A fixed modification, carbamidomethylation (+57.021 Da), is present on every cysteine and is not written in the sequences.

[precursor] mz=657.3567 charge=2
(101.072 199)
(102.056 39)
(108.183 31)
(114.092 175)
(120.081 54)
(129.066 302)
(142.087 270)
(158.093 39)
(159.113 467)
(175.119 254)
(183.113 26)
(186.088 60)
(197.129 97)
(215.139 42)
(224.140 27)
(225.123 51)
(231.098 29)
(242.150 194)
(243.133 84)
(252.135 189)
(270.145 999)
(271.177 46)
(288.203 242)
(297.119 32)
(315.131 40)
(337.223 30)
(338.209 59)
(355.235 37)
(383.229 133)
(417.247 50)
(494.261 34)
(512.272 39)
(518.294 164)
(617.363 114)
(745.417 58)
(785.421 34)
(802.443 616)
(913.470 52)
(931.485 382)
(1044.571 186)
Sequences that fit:
  (fo)-LQLEGQVTELR: high
Mods: formylation on the N-terminus
Elemental formula: C56H96N16O20
Calculated mass: 1312.6987 Da
Precursor error: +0.1 ppm
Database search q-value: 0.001
Measured neutral mass: 1312.699 Da
Stretches of unproven order: none
Peak annotations: 101.072 [Q immonium]; 102.056 [E immonium]; 114.092 [a1]; 142.087 [b1]; 158.093 [y1-NH3]; 175.119 [y1]; 186.088 [int GQ]; 215.139 [int LE-CO]; 225.123 [int LE-H2O]; 231.098 [int TE]; 242.150 [a2]; 243.133 [int LE]; 252.135 [b2-H2O]; 270.145 [b2]; 271.177 [y2-NH3]; 288.203 [y2]; 297.119 [int EGQ-H2O]; 315.131 [int EGQ]; 355.235 [a3]; 383.229 [b3]; 417.247 [y3]; 494.261 [b4-H2O]; 512.272 [b4]; 518.294 [y4]; 617.363 [y5]; 745.417 [y6]; 785.421 [y7-NH3]; 802.443 [y7]; 913.470 [y8-H2O]; 931.485 [y8]; 1044.571 [y9]

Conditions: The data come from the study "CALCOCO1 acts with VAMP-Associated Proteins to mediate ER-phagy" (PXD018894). The sample is from Homo sapiens. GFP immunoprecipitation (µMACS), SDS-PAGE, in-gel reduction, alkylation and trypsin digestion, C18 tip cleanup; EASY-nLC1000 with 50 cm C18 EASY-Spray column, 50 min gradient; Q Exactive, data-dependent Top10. The sample: strain: Flp-In T-REx HEK293; material: cell lysate; genotype: stable expression of EGFP-CALCOCO1; treatment: bait: EGFP-CALCOCO1; extract: GFP immunoprecipitate. Digestion: trypsin. Data were collected with HCD fragmentation on Q Exactive.